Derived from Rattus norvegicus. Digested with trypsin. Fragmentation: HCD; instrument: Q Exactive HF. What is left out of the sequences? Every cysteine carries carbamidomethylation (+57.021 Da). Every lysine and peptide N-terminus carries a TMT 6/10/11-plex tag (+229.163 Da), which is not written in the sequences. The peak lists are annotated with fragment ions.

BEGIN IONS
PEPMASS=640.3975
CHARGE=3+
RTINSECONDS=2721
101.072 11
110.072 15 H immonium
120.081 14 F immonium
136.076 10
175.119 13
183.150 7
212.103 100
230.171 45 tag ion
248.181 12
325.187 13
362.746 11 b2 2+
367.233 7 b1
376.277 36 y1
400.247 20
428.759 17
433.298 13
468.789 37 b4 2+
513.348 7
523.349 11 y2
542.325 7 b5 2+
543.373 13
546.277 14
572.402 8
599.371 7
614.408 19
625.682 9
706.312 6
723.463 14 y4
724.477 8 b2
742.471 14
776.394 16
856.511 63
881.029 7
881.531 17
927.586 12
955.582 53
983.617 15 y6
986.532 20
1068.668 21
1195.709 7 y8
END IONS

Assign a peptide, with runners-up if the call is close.
HKPDFISLFK
P(correct): 99%

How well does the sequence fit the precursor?
Since the calculated m/z is 640.3956, the error works out to +3.0 ppm.

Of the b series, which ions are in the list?
b1, b2, b4 and b5.

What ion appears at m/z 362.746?
Ion b2 2+ is the peak at m/z 362.746: the first 2 residues (HK), charge 2+.

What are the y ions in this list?
y1, y2, y4, y6 and y8.